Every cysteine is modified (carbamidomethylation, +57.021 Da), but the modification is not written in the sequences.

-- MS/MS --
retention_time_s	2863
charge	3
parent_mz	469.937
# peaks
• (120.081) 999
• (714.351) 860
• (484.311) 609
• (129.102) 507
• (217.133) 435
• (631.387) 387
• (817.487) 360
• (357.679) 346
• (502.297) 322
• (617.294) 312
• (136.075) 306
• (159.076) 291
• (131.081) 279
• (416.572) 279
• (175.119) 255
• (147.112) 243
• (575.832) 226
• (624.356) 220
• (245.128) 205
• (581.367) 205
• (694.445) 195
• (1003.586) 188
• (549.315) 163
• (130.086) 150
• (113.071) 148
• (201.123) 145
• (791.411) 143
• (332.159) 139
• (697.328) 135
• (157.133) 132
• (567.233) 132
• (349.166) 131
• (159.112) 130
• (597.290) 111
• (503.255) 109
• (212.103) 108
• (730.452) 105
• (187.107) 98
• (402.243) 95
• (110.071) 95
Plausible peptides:
1. KIEIPLPNEQAR | secure, 99%
Chemical formula: C62H106N18O19; Theoretical neutral mass: 1406.7882 Da; Explained intensity: 31%; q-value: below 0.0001; Measured neutral mass: 1406.789 Da; Order not shown by the fragments: K1-I4, E9-A11
Fragment assignments: y1 at 175.119; y6-NH3++ at 349.166; y6++ at 357.679; b4 at 484.311; y4 at 503.255; b5 at 581.367; y5 at 617.294; b6 at 694.445; y6-NH3 at 697.328; y6 at 714.351

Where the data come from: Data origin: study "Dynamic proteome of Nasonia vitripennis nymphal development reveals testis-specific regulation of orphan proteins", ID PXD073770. The origin of the sample is Nasonia vitripennis. Digestion: trypsin. Mass spectrometer: Q Exactive HF.